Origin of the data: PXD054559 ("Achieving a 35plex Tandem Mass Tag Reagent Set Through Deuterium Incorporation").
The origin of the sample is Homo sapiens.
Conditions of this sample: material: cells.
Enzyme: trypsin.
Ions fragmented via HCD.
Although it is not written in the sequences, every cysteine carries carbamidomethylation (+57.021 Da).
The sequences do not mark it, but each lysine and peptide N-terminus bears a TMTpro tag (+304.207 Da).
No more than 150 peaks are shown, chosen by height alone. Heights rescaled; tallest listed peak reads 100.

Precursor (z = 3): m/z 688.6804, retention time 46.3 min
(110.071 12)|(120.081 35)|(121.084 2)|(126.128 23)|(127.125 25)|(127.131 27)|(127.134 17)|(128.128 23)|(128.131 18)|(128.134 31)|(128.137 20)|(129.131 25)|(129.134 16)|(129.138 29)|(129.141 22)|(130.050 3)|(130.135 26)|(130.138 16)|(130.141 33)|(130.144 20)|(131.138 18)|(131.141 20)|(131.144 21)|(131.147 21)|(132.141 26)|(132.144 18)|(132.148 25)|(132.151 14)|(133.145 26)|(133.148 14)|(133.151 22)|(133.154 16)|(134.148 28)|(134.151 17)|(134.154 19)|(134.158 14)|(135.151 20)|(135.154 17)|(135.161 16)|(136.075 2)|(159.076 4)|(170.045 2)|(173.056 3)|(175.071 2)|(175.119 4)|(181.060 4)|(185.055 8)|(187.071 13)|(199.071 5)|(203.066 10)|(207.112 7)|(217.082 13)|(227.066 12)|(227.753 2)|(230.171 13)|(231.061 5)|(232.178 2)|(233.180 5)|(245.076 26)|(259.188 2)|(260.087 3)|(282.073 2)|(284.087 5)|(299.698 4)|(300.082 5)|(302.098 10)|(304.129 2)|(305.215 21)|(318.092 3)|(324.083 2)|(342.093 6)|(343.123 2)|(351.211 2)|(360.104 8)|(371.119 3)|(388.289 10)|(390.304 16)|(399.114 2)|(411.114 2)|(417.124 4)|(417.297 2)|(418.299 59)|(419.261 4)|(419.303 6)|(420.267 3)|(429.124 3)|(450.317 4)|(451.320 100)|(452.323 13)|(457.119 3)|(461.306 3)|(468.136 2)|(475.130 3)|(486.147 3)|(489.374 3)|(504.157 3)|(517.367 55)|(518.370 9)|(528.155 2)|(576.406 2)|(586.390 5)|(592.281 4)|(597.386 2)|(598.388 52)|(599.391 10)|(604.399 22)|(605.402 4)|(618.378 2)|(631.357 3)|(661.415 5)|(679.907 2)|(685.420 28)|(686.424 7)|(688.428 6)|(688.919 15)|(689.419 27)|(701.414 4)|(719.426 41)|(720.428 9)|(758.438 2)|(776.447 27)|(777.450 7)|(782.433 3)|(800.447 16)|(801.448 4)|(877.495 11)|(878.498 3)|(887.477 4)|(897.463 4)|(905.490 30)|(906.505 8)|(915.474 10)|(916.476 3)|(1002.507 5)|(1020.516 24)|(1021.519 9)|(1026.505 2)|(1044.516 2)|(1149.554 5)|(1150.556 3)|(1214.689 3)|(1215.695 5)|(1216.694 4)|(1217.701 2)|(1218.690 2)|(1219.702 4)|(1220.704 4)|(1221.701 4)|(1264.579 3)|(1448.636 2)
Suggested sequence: IVSDGEDEDDSFK
Chance of being right: 99%
Mass error: +0.1 ppm | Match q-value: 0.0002 | Source protein: DNA excision repair protein ERCC-6-like (ERCC6L, Q2NKX8) | Position in protein: 1026-1038 | Order taken from the database: none
Matched peaks:
ion	m/z
imm F	120.08
imm F iso1	121.08
reporter ion	126.13
reporter ion	127.13
reporter ion	127.13
reporter ion	127.13
reporter ion	128.13
reporter ion	128.13
reporter ion	128.13
reporter ion	128.14
reporter ion	129.13
reporter ion	129.13
reporter ion	129.14
reporter ion	129.14
reporter ion	130.14
reporter ion	130.14
reporter ion	130.14
reporter ion	130.14
reporter ion	131.14
reporter ion	131.14
reporter ion	131.14
reporter ion	131.15
reporter ion	132.14
reporter ion	132.14
reporter ion	132.15
reporter ion	132.15
reporter ion	133.15
reporter ion	133.15
reporter ion	133.15
reporter ion	133.15
reporter ion	134.15
reporter ion	134.15
reporter ion	134.15
reporter ion	134.16
reporter ion	135.15
reporter ion	135.15
reporter ion	135.16
internal GE-CO	159.08
internal DG	173.06
internal SD-CO	175.07
internal SD-H2O	185.06
internal GE	187.07
internal SD	203.07
internal ED-CO	217.08
internal ED-H2O	227.07
internal DD	231.06
internal ED	245.08
internal SDG	260.09
internal DGE-H2O	284.09
y2^2	299.70
internal DDS-H2O	300.08
internal DGE	302.10
tag ion	305.22
internal DDS	318.09
internal DED-H2O	342.09
internal DED	360.10
a1	390.30
internal DGED	417.12
b1	418.30
b1 iso1	419.30
y1	451.32
y1 iso1	452.32
internal DEDD	475.13
a2	489.37
b2	517.37
b2 iso1	518.37
a3	576.41
b3-H2O	586.39
y2	598.39
y2 iso1	599.39
b3	604.40
b3 iso1	605.40
y3	685.42
y3 iso1	686.42
b4-H2O	701.41
b4	719.43
b4 iso1	720.43
b5-H2O	758.44
b5	776.45
b5 iso1	777.45
y4-H2O	782.43
y4	800.45
y4 iso1	801.45
a6	877.50
a6 iso1	878.50
b6-H2O	887.48
y5-H2O	897.46
b6	905.49
y5	915.47
y5 iso1	916.48
b7-H2O	1002.51
b7	1020.52
b7 iso1	1021.52
y6-H2O	1026.51
y6	1044.52
b8	1149.55
b8 iso1	1150.56
b9	1264.58
b11-H2O	1448.64